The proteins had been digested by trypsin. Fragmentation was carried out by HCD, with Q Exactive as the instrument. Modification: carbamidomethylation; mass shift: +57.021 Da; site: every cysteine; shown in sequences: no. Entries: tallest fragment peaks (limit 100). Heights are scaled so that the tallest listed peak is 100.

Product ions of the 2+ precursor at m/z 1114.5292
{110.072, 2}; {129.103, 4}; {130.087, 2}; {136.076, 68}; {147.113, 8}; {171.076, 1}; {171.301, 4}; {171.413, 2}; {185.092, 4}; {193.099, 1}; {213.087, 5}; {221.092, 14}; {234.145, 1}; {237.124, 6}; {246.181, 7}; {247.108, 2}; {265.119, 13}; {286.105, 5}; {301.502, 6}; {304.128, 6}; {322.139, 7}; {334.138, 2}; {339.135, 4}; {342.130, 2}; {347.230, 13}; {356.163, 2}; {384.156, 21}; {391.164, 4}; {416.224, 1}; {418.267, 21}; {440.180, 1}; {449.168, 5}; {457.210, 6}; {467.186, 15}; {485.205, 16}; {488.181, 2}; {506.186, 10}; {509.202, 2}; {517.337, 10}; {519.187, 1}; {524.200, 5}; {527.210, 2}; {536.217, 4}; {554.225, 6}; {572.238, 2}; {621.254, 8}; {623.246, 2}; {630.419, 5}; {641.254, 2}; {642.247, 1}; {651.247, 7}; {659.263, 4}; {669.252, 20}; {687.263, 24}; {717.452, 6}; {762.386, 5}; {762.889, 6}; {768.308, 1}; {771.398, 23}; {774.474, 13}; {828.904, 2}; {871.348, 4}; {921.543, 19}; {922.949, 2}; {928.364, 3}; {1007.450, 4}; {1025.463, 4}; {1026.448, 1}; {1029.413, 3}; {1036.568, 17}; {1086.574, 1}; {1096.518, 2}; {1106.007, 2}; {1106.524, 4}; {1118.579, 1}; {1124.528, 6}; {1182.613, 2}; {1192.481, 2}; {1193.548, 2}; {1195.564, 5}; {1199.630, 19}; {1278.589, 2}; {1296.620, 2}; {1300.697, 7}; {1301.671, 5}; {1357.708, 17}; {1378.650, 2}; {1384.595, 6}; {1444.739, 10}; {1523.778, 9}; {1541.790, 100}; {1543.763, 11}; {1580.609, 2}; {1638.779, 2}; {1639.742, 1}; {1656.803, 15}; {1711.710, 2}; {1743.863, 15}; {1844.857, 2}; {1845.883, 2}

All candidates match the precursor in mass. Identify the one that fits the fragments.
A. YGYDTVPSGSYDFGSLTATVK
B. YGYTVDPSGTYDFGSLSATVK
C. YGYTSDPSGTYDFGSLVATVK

YGYTSDPSGTYDFGSLVATVK (C). How many b and y ions match? 8 for A, 10 for B and 29 for C.

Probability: 90%
Interpreted peaks:
| m/z | ion |
|---|---|
| 1541.790 | y15 |
| 136.076 | immonium Y |
| 687.263 | b6 |
| 771.398 | y15++ |
| 418.267 | y4 |
| 384.156 | b3 |
| 669.252 | b6-H2O |
| 1199.630 | y11 |
| 921.543 | y9 |
| 1357.708 | y13 |
| 1036.568 | y10 |
| 485.205 | b4 |
| 1656.803 | y16 |
| 1743.863 | y17 |
| 221.092 | b2 |
| 774.474 | y8 |
| 347.230 | y3 |
| 265.119 | int(YT) |
| 1444.739 | y14 |
| 517.337 | y5 |
| 1523.778 | y15-H2O |
| 147.113 | y1 |
| 621.254 | int(PSGTYD) |
| 246.181 | y2 |
| 322.139 | int(GYT) |
| 304.128 | int(GYT-H2O) |
| 762.889 | y15-NH3++ |
| 554.225 | b5-H2O |
| 457.210 | a4 |
| 717.452 | y7 |
| 237.124 | int(YT-CO) |
| 762.386 | y15-H2O++ |
| 213.087 | int(DP) |
| 630.419 | y6 |
| 871.348 | b8 |
| 129.103 | y1-H2O |
| 185.092 | int(PS) |
| 928.364 | b9 |
| 1029.413 | b10 |
| 247.108 | int(YT-H2O) |
| 922.949 | y18++ |
| 130.087 | y1-NH3 |
| 1580.609 | b15-H2O |
| 828.904 | y16++ |
| 1711.710 | b16 |
| 1106.007 | precursor-NH3++ |
| 1192.481 | b11 |
| 572.238 | b5 |
| 356.163 | a3 |
| 1182.613 | y11-NH3 |
| 193.099 | a2 |